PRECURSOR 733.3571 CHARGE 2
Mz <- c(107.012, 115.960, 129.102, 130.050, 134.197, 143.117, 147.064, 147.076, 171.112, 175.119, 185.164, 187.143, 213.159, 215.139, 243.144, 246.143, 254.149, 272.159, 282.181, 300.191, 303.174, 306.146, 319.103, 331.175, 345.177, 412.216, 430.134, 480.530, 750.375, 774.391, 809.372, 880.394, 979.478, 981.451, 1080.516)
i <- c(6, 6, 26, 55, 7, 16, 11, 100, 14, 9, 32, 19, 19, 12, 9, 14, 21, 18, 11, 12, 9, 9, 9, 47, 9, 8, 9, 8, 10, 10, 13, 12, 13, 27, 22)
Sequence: LVSFAQQQM(ox)GGGVQ
Chance of being right: 90%
Runners-up: none close
Molecular formula: C62H100N18O21S | Monoisotopic mass: 1464.7031 Da | Error: -2.4 ppm | Share of listed intensity explained: 40% | Bonds covered: 4 of 13 | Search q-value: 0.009 | Protein match: Small acid-soluble spore protein (Beta-type SASP) (BATR1942_02490, A0ABN3Z8F8) | Order taken from the database: L1-V2, F4-G12
Interpreted peaks: y1-NH3 = 130.050; y1 = 147.076; a2 = 185.164; b2 = 213.159; y2 = 246.143; b3-H2O = 282.181; b3 = 300.191; internal SFA = 306.146

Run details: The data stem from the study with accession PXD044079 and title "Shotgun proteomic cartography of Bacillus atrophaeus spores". Sample from Bacillus atrophaeus ATCC 9372. Sample conditions: strain: ATCC 9372; material: spores; extract: SDS-PAGE single band, trypsin digest. Proteolysis was carried out with trypsin. Analysis was carried out on Q Exactive HF.